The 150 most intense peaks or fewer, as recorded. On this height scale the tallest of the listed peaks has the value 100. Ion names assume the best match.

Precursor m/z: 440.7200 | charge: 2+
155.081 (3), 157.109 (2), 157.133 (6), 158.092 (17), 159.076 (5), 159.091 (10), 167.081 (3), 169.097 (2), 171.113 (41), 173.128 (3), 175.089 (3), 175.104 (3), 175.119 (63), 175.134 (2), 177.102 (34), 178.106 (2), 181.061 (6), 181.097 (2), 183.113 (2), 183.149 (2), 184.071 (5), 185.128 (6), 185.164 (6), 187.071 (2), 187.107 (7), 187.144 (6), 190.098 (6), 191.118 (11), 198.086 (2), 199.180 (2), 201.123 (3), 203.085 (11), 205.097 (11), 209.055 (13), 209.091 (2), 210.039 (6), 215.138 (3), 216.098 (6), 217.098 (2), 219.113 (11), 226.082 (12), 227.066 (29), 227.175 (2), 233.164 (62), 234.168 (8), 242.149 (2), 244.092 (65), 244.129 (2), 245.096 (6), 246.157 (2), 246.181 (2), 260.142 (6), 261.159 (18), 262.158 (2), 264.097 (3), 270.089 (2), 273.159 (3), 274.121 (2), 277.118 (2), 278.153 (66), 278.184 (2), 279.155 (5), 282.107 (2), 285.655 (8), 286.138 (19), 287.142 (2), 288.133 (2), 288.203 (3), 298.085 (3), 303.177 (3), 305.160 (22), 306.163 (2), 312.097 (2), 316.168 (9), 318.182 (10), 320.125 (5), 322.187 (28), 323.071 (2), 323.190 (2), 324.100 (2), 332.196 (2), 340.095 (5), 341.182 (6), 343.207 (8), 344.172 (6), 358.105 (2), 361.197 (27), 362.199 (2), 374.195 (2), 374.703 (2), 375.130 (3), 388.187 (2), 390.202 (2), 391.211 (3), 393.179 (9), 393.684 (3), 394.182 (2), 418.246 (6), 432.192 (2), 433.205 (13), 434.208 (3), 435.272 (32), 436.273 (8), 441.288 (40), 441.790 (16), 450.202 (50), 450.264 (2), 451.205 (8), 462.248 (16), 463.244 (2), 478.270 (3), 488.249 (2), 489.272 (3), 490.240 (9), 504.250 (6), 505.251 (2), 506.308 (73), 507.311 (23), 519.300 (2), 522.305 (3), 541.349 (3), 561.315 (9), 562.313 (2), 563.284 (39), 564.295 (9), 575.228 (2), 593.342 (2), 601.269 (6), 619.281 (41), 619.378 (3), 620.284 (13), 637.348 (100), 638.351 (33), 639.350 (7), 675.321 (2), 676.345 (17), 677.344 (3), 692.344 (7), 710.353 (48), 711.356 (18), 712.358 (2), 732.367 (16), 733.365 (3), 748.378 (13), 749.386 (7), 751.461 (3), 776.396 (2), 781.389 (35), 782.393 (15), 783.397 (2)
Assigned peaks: 175.119: y1+, 322.187: y2+, 435.272: y3+, 506.308: y4+, 637.348: y5+, 244.092: b2+, 375.130: b3+, 157.109: y1-H2O+, 158.092: y1-NH3+, 305.160: y2-NH3+, 418.246: y3-NH3+, 748.378: y6-NH3+, 226.082: b2-H2O+, 227.066: b2-NH3+, 358.105: b3-NH3+, 216.098: a2+, 316.168: int MAL, 332.196: int ALF, 217.098: a2+ iso1, 245.096: b2+ iso1, 306.163: y2-NH3+ iso1, 323.190: y2+ iso1, 436.273: y3+ iso1, 507.311: y4+ iso1, 638.351: y5+ iso1, 639.350: y5+ iso2, 749.386: y6-NH3+ iso1
ID: DQMALFR
ID confidence: high, 99%
Modified residues: none | Chemical formula: C38H61N11O11S | Theoretical neutral mass: 879.4273 Da | Backbone bonds with an ion: 5 of 6 | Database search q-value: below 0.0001 | Protein: Cell division ATP-binding protein FtsE (ftsE, Q5LXB5) | Location: 89-95 | Species: Ruegeria pomeroyi | Observed mass: 879.425 Da
Likely also present: VAFLGDMK (2+, m/z 440.73): 171.113: b2+, 278.153: y2+, 318.182: b3+, 393.179: y3+, 450.202: y4+, 563.284: y5+, 710.353: y6+, 781.389: y7+

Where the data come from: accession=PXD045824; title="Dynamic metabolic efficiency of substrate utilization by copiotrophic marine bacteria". Species in the dataset: Alteromonas macleodii and Ruegeria pomeroyi DSS-3. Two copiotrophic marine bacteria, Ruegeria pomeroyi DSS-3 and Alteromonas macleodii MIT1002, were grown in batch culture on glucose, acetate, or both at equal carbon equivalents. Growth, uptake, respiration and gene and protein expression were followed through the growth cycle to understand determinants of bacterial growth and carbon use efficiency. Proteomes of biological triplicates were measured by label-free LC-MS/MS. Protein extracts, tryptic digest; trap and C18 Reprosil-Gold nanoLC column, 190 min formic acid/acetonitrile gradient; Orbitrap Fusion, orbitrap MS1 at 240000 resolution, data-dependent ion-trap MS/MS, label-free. Protein cleavage by trypsin. Acquired on Orbitrap Fusion.